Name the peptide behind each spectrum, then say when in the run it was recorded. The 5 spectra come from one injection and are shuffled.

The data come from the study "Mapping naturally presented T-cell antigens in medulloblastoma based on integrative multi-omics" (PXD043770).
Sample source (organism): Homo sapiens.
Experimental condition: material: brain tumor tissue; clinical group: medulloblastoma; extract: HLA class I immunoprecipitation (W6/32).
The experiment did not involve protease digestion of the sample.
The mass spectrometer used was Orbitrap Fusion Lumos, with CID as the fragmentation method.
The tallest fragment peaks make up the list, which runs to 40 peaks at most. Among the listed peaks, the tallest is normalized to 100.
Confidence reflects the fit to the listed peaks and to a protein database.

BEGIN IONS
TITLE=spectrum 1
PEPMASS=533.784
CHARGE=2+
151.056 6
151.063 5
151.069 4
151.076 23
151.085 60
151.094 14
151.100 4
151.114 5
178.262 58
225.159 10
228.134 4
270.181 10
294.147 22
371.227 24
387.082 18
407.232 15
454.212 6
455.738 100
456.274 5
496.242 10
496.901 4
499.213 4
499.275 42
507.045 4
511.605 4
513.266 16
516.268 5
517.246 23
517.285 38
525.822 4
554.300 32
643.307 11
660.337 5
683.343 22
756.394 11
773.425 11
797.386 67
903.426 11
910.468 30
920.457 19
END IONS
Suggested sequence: GVLNEFIM[Oxidation]K
P(correct): 99%
Peak annotations: [(294.147, "y2"), (407.232, "y3"), (554.300, "y4"), (683.343, "y5"), (797.386, "y6"), (910.468, "y7"), (455.738, "y7++"), (270.181, "b3"), (513.266, "b5"), (660.337, "b6"), (773.425, "b7"), (920.457, "b8"), (496.242, "b5-NH3"), (643.307, "b6-NH3"), (756.394, "b7-NH3"), (903.426, "b8-NH3"), (228.134, "LN internal")]
tR = 55.9 min

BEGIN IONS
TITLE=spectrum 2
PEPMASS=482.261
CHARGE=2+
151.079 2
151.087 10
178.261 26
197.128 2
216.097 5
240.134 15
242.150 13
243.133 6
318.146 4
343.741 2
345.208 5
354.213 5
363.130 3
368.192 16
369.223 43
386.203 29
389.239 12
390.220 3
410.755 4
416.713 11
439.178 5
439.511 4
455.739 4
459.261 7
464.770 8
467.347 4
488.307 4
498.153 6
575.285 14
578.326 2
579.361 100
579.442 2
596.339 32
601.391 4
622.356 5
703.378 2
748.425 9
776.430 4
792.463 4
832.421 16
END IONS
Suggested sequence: SQM[Oxidation]IVKEI
P(correct): 99%
Peak annotations: [(389.239, "y3"), (488.307, "y4"), (601.391, "y5"), (748.425, "y6"), (216.097, "b2"), (363.130, "b3"), (575.285, "b5"), (703.378, "b6"), (832.421, "b7"), (416.713, "b7++"), (243.133, "y2-H2O")]
tR = 34.7 min

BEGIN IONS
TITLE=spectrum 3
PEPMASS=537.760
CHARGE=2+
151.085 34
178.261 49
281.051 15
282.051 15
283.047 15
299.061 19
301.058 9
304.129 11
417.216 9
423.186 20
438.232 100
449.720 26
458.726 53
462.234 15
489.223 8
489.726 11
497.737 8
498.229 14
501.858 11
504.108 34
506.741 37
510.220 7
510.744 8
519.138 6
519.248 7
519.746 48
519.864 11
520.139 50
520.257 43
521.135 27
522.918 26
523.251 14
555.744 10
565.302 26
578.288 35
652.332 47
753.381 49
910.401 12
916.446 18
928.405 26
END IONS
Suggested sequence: GTYTSSM[Oxidation]ALK
P(correct): 99%
Peak annotations: [(565.302, "y5"), (652.332, "y6"), (753.381, "y7"), (916.446, "y8"), (458.726, "y8++"), (423.186, "b4"), (510.220, "b5"), (928.405, "b9"), (449.720, "y8-H2O++"), (304.129, "b3-H2O"), (910.401, "b9-H2O")]
tR = 25.0 min

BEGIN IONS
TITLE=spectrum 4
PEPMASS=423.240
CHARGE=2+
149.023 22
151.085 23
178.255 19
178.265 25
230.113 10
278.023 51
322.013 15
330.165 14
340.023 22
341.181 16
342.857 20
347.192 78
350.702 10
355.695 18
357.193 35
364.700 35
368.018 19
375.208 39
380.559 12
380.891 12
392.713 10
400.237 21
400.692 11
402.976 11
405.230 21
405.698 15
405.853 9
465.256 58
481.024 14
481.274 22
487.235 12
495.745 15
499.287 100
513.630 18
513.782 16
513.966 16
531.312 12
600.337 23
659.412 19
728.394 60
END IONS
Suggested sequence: GEKAITQV
P(correct): 99%
Peak annotations: [(347.192, "y3"), (531.312, "y5"), (659.412, "y6"), (499.287, "b5"), (600.337, "b6"), (728.394, "b7"), (364.700, "b7++"), (330.165, "y3-NH3"), (481.274, "b5-H2O"), (355.695, "b7-H2O++")]
tR = 24.4 min

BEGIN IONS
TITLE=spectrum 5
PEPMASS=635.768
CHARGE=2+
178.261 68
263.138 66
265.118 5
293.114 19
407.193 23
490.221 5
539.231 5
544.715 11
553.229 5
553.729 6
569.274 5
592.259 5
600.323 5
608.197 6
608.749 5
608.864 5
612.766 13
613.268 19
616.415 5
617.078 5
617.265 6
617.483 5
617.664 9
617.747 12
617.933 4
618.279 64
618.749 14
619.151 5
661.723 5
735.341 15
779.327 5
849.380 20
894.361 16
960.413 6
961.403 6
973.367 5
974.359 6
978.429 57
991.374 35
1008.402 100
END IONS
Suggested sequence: YEENSRDNPF
P(correct): 99%
Peak annotations: [(263.138, "y2"), (735.341, "y6"), (849.380, "y7"), (978.429, "y8"), (293.114, "b2"), (779.327, "b6"), (894.361, "b7"), (1008.402, "b8"), (553.229, "b9++"), (960.413, "y8-H2O"), (961.403, "y8-NH3"), (991.374, "b8-NH3"), (544.715, "b9-NH3++"), (265.118, "a2"), (553.729, "b9++ iso1")]
tR = 37.2 min